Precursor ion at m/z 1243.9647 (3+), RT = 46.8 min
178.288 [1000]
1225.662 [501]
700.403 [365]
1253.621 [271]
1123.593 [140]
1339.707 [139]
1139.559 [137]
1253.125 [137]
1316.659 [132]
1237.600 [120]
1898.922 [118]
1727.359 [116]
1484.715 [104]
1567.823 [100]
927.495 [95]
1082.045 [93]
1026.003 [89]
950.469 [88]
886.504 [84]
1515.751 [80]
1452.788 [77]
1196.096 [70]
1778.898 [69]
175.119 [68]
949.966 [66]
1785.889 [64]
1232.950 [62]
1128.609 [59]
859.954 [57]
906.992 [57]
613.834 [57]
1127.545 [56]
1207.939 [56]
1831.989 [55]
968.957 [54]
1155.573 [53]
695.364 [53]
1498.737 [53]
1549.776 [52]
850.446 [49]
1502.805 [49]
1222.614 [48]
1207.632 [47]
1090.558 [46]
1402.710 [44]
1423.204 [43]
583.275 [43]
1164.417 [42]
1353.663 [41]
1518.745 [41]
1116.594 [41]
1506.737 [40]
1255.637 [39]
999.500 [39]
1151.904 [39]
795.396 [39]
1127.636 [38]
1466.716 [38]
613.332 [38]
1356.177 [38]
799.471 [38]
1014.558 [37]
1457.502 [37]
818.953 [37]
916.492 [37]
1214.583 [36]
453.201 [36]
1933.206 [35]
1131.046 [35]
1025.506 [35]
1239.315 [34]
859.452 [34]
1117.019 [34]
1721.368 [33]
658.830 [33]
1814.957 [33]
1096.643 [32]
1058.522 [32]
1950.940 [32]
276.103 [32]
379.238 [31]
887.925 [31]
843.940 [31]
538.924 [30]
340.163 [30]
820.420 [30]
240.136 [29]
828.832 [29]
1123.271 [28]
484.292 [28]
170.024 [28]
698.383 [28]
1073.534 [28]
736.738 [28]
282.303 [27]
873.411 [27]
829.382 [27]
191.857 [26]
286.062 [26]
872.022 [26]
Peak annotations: y1+ +R 175.12, y8+ 927.50, y9+ +Y 1090.56, y11+ +PE 1316.66, y11++ 658.83, y16+ 1898.92, y16++ 949.97, b14++ 613.83, b15++ +Y 695.36, b16+ +I 1502.81, b18++ +N(deam)T 859.95, b19+ +I 1831.99, b19++ 916.49, b21++ +PV 1014.56, b24++ +EEQ 1207.63, y9-NH3+ 1073.53, b19-NH3+ 1814.96, y16++ iso1 950.47
Putative peptide: KGGVNVAAGTGISNYIN(deam)TIPVEEQPEYPGNLELER (prob. 0.80)
Precursor neutral mass: 3728.872 Da

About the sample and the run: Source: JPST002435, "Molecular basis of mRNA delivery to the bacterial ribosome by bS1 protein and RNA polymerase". Derived from Escherichia coli. Sample conditions: fraction: peptide SEC fraction 6. The proteins underwent trypsin digestion. Fragment spectra were generated by HCD and measured on Orbitrap Fusion Lumos.